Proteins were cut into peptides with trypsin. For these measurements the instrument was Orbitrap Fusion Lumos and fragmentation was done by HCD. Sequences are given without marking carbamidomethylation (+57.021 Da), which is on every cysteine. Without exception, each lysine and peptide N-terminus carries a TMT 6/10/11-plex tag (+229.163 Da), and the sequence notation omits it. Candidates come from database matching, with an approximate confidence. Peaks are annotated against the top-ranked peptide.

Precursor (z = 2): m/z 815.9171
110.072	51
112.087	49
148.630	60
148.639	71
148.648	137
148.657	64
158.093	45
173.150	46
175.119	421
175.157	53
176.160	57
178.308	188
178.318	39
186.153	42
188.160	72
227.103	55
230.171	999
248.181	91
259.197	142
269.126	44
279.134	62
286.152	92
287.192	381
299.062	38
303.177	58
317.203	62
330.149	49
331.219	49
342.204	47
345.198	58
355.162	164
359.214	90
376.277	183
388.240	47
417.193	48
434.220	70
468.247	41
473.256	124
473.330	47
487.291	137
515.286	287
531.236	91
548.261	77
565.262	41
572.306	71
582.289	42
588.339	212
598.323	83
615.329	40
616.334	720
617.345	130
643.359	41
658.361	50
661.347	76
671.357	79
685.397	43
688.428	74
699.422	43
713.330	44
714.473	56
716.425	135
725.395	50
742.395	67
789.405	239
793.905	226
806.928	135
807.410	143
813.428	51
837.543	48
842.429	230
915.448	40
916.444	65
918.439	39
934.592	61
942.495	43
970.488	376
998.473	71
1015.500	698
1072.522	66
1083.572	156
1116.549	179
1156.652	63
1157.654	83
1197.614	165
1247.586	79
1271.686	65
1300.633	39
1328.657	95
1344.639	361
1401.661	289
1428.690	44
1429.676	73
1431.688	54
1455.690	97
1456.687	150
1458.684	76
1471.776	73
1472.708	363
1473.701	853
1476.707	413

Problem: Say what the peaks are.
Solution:
* 175.119 = y1+
* 303.177 = y2+
* 434.220 = y3+
* 548.261 = y4+
* 661.347 = y5+
* 789.405 = y6+
* 918.439 = y7+
* 1015.500 = y8+
* 1116.549 = y9+
* 1247.586 = y10+
* 1344.639 = y11+
* 287.192 = b1+
* 515.286 = b3+
* 616.334 = b4+
* 842.429 = b6+
* 970.488 = b7+
* 1083.572 = b8+
* 1197.614 = b9+
* 1328.657 = b10+
* 158.093 = y1-NH3+
* 286.152 = y2-NH3+
* 417.193 = y3-NH3+
* 531.236 = y4-NH3+
* 998.473 = y8-NH3+
* 598.323 = b4-H2O+
* 259.197 = a1+
* 487.291 = a3+
* 588.339 = a4+
* 942.495 = a7+
* 807.410 = precursor-NH3++
* 227.103 = int(PE)
* 330.149 = int(PMT)
* 355.162 = int(PEQ)
* 468.247 = int(PEQL)
* 582.289 = int(PEQLN)
* 713.330 = int(PEQLNM)
* 112.087 = R-NH3 immonium
* 230.171 = intact tag

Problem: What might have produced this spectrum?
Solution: GPMTPEQLNMQR - 99%